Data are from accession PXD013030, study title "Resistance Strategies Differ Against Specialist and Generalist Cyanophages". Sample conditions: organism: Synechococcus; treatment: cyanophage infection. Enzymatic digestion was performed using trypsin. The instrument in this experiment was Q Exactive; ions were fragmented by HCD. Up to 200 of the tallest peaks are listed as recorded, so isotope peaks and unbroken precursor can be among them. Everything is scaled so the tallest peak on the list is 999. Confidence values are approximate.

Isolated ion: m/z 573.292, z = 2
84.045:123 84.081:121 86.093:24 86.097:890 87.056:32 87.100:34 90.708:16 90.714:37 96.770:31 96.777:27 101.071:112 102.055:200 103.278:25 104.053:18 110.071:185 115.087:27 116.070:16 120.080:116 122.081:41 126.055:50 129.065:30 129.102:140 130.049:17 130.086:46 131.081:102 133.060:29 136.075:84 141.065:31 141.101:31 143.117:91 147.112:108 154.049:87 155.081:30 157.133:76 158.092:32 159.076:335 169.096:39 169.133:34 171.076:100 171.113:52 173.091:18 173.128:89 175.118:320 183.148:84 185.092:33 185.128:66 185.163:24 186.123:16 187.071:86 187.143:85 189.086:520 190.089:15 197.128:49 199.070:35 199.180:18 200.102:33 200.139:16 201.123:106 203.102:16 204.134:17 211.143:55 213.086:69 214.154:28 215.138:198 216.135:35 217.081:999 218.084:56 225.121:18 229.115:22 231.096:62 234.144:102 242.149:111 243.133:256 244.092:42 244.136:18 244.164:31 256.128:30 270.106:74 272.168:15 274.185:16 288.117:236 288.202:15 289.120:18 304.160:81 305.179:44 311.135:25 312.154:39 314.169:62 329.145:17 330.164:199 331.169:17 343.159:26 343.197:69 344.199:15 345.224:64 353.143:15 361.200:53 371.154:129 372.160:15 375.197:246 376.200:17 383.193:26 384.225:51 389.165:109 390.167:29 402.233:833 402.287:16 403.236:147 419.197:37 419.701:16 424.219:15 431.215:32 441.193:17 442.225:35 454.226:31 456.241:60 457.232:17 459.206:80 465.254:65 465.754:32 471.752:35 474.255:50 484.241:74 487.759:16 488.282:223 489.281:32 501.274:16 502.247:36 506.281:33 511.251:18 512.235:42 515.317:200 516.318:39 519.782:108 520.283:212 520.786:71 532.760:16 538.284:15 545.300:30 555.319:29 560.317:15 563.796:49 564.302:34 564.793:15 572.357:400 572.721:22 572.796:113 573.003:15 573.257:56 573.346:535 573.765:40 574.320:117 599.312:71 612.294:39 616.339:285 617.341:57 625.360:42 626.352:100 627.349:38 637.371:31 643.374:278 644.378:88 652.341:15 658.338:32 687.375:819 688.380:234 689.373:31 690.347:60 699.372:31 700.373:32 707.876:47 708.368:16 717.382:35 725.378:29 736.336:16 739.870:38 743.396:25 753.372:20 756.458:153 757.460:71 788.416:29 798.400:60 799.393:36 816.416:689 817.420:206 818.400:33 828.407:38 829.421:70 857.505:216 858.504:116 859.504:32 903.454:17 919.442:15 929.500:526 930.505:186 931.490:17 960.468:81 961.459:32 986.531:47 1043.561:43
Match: SELEAQIAER
Reliability: near certain, 99%
Alternative assignments: -
PTMs: none; Matched intensity: 47%; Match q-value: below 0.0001; Measured neutral mass: 1144.569 Da
Peaks accounted for: 84.05 is imm. E-H2O, 86.10 is imm. L/I, 87.10 is imm. L/I isotope, 101.07 is imm. Q, 102.06 is imm. E, 157.13 is IA-CO internal, 158.09 is y1-NH3, 175.12 is y1, 185.13 is IA internal, 189.09 is a2, 190.09 is a2 isotope, 199.07 is b2-H2O, 200.10 is AQ internal, 214.15 is QI-CO internal, 215.14 is EL-CO internal, 217.08 is b2, 218.08 is b2 isotope, 225.12 is EL-H2O internal, 242.15 is QI internal, 243.13 is EL internal, 244.14 is EL internal isotope, 304.16 is y2, 311.14 is EAQ-H2O internal, 312.15 is b3-H2O, 314.17 is LEA internal, 329.15 is EAQ internal, 330.16 is b3, 331.17 is b3 isotope, 375.20 is y3, 376.20 is y3 isotope, 384.23 is AQIA internal, 431.22 is a4, 441.19 is b4-H2O, 442.23 is LEAQ internal, 459.21 is b4, 465.25 is y8 2+, 465.75 is y8 2+ isotope, 488.28 is y4, 489.28 is y4 isotope, 512.24 is b5-H2O, 599.31 is y5-NH3, 616.34 is y5, 617.34 is y5 isotope, 687.38 is y6, 688.38 is y6 isotope, 753.37 is b7-H2O, 798.40 is y7-H2O, 799.39 is y7-NH3, 816.42 is y7, 817.42 is y7 isotope, 929.50 is y8, 930.51 is y8 isotope